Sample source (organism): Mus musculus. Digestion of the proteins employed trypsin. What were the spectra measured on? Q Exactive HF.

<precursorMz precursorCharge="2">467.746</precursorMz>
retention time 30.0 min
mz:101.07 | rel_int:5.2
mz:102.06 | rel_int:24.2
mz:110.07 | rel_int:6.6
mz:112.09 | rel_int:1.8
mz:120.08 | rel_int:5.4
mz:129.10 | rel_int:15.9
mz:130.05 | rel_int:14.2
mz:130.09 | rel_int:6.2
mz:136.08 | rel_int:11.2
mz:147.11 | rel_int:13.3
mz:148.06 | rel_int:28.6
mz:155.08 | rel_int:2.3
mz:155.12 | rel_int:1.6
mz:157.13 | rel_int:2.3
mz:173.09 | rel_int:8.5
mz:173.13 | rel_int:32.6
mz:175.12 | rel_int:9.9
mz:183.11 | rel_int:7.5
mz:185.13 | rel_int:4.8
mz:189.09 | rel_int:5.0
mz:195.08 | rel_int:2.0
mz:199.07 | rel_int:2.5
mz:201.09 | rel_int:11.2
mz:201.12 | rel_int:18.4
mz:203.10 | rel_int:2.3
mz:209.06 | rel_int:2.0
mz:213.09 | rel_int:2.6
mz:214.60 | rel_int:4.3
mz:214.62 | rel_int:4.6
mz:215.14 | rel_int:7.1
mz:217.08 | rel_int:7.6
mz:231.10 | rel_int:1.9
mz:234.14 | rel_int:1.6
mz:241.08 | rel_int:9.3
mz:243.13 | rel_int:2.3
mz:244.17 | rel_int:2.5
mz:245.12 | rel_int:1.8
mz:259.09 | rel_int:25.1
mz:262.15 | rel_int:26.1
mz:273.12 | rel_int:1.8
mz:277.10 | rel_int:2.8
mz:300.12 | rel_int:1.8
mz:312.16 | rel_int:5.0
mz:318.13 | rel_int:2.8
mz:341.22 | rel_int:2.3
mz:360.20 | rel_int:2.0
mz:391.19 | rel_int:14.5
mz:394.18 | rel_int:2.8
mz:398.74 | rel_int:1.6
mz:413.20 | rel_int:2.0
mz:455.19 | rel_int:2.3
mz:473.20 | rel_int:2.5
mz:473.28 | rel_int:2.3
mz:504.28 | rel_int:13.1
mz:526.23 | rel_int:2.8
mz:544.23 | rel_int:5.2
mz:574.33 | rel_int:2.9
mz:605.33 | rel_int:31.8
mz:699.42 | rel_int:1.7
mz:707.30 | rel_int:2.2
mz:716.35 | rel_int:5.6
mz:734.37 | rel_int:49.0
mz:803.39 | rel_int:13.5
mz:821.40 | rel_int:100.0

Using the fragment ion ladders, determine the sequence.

The precursor at m/z 467.746 with charge 2+ has a neutral mass of 933.477 Da.

y series read C-terminus first; origin at water plus a proton (19.018):
y1 175.12: +156.10 = R
y2 262.15: +87.03 = S
y3 391.19: +129.04 = E
y4 504.28: +113.09 = L/I
y5 605.33: +101.05 = T
y6 734.37: +129.04 = E
y7 821.40: +87.03 = S
Intact peptide (MH+) less the final y ion: 113.08 = L/I

ISETIESR matches; calculated mass 933.477 Da. The ladders do not distinguish L from I.

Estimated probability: 99%
What each peak is: y7 = 821.40, y6 = 734.37, a2 = 173.13, y5 = 605.33, y2 = 262.15, immonium E = 102.06, b2 = 201.12, y3 = 391.19, y7-H2O = 803.39, y4 = 504.28, y1 = 175.12, int. SE = 217.08, b2-H2O = 183.11, int. TI = 215.14, y6-H2O = 716.35, int. SE-CO = 189.09, b3-H2O = 312.16, int. SET = 318.13, int. ET-H2O = 213.09, int. SE-H2O = 199.07, int. IE = 243.13, int. ET-CO = 203.10, b4-H2O = 413.20, int. ET = 231.10, int. SET-H2O = 300.12, y2-NH3 = 245.12, immonium R-NH3 = 112.09